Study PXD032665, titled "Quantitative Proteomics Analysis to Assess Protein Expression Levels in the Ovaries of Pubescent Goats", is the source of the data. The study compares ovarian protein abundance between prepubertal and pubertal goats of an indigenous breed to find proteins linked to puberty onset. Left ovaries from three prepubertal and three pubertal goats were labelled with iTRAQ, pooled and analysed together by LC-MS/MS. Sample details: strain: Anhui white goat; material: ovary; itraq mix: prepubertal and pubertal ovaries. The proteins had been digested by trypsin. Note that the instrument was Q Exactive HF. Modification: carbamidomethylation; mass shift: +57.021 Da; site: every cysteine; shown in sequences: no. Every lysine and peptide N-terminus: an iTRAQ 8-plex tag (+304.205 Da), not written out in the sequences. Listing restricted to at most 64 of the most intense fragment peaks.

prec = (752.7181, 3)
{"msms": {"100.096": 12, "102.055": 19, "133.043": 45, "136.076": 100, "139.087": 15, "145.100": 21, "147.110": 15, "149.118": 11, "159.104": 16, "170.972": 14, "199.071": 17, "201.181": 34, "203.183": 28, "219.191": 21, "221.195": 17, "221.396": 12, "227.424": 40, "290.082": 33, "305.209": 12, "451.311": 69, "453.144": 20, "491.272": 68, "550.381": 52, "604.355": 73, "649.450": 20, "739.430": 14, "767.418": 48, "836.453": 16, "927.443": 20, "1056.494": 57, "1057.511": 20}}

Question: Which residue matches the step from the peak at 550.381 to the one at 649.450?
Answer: Observed 99.069, residue mass 99.068, matched to valine (V).

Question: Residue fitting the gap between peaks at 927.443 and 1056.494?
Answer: The spacing comes out at 129.051. That corresponds to glutamate (E), residue mass 129.043.

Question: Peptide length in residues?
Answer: 13 residues.

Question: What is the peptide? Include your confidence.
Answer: ADIYCEVCEYVVK (prob. 99%)

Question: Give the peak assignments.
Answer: 102.055 Imm-E, 133.043 Imm-C(cam), 136.076 Imm-Y, 305.209 intact tag, 451.311 y(1), 491.272 b(2), 550.381 y(2), 604.355 b(3), 649.450 y(3), 767.418 b(4), 927.443 b(5), 1056.494 b(6)

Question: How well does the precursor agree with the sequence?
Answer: The error is -4.6 ppm relative to the theoretical m/z of 752.7215.

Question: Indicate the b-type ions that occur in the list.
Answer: b2, b3, b4, b5 and b6.